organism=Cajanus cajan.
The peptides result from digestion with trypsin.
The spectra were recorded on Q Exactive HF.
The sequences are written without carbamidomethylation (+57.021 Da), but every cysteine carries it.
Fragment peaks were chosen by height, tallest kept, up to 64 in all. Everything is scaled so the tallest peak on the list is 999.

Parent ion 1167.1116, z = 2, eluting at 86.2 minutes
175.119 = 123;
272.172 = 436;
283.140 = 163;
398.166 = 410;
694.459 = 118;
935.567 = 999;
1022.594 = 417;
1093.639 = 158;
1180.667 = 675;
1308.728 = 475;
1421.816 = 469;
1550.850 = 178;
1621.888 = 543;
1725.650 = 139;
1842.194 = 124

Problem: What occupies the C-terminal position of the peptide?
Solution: Arginine, R.

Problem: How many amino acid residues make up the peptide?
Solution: Peptide length = 23 residues.

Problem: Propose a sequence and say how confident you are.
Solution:
  SNPGQDIAELQSASPGSPLLVPR | secure, 99%

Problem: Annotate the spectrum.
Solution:
- 175.119: y1
- 272.172: y2
- 694.459: y6
- 935.567: y9
- 1022.594: y10
- 1093.639: y11
- 1180.667: y12
- 1308.728: y13
- 1421.816: y14
- 1550.850: y15
- 1621.888: y16
- 283.140: PGQ internal
- 398.166: PGQD internal